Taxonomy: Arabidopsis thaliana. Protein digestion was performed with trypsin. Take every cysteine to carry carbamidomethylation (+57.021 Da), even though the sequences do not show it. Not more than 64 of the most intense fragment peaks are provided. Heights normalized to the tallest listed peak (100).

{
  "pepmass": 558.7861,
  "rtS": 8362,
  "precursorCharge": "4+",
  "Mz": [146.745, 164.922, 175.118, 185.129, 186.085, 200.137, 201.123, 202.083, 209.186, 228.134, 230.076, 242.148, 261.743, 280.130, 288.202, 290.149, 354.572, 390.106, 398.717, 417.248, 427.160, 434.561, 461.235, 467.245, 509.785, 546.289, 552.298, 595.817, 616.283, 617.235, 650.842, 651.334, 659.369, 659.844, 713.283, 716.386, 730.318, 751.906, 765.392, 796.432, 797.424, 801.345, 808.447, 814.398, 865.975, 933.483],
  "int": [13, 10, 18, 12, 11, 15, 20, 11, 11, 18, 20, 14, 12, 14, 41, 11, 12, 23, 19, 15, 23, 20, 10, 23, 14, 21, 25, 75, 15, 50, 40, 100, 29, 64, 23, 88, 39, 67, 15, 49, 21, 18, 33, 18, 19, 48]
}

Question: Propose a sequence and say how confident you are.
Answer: NDCLNIALQSAVHHLEEIR
Certainty: 99%

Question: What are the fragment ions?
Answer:
mz,ion
175.12,y(1) +R
288.20,y(2) +I
417.25,y(3) +E
546.29,y(4) +E
659.37,y(5) +L
796.43,y(6) +H
398.72,y(6)++
933.48,y(7) +H
467.25,y(7)++
552.30,y(9)++ +AV
595.82,y(10)++ +S
659.84,y(11)++ +Q
716.39,y(12)++ +L
751.91,y(13)++ +A
808.45,y(14)++ +I
230.08,b(2) +ND
390.11,b(3) +C
617.24,b(5) +LN
730.32,b(6) +I
801.35,b(7) +A
650.84,y(11)-H2O++
651.33,y(11)-NH3++
713.28,b(6)-NH3
202.08,a(2)
185.13,int(IA)
200.14,int(LN-CO)
228.13,int(LN)
242.15,int(LQ)

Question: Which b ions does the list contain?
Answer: b2, b3, b5, b6 and b7.

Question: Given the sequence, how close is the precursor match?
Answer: Taking 558.7852 as the calculated m/z, the error equals +1.6 ppm.